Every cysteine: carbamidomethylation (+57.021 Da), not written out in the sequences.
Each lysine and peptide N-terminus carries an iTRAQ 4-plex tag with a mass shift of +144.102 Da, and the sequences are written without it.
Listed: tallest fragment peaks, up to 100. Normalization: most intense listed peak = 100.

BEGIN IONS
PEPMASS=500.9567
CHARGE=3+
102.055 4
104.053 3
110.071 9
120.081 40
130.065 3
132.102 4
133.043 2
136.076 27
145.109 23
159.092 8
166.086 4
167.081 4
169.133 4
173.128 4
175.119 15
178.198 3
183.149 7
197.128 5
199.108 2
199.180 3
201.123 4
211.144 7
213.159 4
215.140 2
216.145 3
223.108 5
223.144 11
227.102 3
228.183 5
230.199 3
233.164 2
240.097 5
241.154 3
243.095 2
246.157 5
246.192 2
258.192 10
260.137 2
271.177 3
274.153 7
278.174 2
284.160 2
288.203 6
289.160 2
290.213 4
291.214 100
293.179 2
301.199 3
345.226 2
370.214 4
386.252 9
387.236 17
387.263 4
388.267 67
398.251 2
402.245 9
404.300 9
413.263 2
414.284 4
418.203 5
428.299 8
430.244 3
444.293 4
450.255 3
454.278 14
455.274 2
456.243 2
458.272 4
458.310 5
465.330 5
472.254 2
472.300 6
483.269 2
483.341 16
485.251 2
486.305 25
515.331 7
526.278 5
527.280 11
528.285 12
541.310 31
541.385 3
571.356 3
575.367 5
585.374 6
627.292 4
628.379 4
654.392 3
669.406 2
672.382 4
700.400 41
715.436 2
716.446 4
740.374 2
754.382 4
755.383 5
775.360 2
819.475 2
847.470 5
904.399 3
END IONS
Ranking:
- ELVVDFLSYK (confident, 99%)
Theoretical neutral mass: 1499.8479 Da; Precursor mass error: +0.2 ppm; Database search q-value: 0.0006; Measured neutral mass: 1499.848 Da; Order not fixed by the main ion series: none
What each peak is: {"imm. E": 102.055, "imm. F": 120.081, "imm. Y": 136.076, "intact tag": 145.109, "int. LS-CO": 173.128, "int. LS": 201.123, "int. LV": 213.159, "a1": 246.157, "b1": 274.153, "y1": 291.214, "b2": 387.236, "y2": 454.278, "a3": 458.310, "b3": 486.305, "y3": 541.310, "b4": 585.374, "y4": 654.392, "b5": 700.400, "a6": 819.475, "b6": 847.470}

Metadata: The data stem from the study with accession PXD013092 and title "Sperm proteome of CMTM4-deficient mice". Biological source: Mus musculus. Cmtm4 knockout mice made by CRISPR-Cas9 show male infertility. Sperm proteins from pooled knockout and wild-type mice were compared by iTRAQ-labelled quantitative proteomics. Conditions of this sample: material: sperm; itraq mix: Cmtm4 knockout and wild type. Digested with trypsin. Instrument = Q Exactive.